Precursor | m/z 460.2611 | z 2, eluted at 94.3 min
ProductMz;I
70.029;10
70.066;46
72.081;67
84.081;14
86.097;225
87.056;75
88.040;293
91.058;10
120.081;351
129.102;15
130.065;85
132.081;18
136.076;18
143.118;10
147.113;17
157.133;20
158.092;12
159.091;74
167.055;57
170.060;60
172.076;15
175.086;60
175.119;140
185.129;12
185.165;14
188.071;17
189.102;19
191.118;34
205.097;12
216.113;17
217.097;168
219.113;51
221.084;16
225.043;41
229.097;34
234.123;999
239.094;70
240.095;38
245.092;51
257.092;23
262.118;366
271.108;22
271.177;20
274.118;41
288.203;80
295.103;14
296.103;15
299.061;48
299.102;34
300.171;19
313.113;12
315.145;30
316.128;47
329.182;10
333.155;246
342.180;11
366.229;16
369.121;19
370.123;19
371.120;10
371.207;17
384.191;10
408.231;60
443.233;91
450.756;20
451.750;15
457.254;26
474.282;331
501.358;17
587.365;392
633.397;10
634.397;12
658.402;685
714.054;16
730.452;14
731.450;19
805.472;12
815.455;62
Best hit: NFAIWLR
Probability correct: 0.99
Modified residues: none
Formula: C45H66N12O9
Theoretical neutral mass: 918.5076 Da
Error: +0.1 ppm
Explained intensity: 70%
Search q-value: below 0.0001
Source protein: 60S ribosomal protein L20 (CNAG_04726, J9VTC1)
Residues: 74-80
Stretches of unproven order: none
Ion assignments: 175.119 y1; 288.203 y2; 474.282 y3; 587.365 y4; 658.402 y5; 805.472 y6; 262.118 b2; 333.155 b3; 158.092 y1-NH3; 271.177 y2-NH3; 457.254 y3-NH3; 245.092 b2-NH3; 315.145 b3-H2O; 316.128 b3-NH3; 87.056 a1; 234.123 a2; 451.750 prec-NH3^2; 157.133 internal-AI-CO; 185.129 internal-AI; 191.118 internal-FA-CO; 219.113 internal-FA; 300.171 internal-IW; 371.207 internal-AIW; 86.097 imm L/I; 120.081 imm F; 159.091 imm W

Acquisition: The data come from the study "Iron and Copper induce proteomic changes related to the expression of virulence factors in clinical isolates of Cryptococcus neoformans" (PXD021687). organism=Cryptococcus neoformans VNI. Experimental condition: strain: clinical isolate 2807 (VNI); material: cytoplasmic protein extract of yeast cells; medium: minimal medium. The digestion used trypsin. The experiment used Q Exactive HF as its mass spectrometer.